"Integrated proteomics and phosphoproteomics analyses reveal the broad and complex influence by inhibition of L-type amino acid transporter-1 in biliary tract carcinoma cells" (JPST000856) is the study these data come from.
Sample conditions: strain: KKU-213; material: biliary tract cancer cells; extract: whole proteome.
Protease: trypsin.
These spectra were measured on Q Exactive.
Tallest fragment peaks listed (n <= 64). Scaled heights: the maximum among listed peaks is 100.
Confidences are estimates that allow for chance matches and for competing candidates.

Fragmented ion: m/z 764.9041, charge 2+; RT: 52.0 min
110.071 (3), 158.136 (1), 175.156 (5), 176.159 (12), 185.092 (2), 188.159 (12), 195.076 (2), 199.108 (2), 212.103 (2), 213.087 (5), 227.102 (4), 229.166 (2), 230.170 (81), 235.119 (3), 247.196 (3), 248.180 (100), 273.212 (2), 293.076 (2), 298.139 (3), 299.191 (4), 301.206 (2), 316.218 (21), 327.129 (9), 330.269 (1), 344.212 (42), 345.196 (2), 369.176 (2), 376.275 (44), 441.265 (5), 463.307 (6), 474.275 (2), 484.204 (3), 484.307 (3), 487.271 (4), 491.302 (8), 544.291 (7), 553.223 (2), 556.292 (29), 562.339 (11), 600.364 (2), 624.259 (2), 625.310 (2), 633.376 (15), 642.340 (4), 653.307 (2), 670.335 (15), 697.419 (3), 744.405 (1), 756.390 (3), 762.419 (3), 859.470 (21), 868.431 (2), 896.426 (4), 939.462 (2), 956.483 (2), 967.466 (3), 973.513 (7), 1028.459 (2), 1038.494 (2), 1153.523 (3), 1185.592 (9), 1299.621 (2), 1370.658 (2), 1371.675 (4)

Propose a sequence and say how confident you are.
[+229.1629]-NPDNPEAADK[+229.1629] (high)

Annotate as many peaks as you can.
376.275: y1, 491.302: y2, 562.339: y3, 633.376: y4, 762.419: y5, 859.470: y6, 973.513: y7, 1185.592: y9, 344.212: b1, 441.265: b2, 556.292: b3, 670.335: b4, 896.426: b6, 967.466: b7, 1153.523: b9, 474.275: y2-NH3, 744.405: y5-H2O, 956.483: y7-NH3, 653.307: b4-NH3, 316.218: a1, 642.340: a4, 868.431: a6, 756.390: precursor-NH3^2+, 185.092: internal PD-CO, 199.108: internal PE-CO, 212.103: internal NP, 213.087: internal PD, 227.102: internal PE, 298.139: internal PEA, 327.129: internal PDN, 369.176: internal PEAA, 484.204: internal PEAAD, 553.223: internal PDNPE, 624.259: internal PDNPEA, 230.170: whole tag

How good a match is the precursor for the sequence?
We calculate m/z 764.9040, so the error is +0.1 ppm.

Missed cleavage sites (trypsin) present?
None.

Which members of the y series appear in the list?
y1, y2, y3, y4, y5, y6, y7 and y9.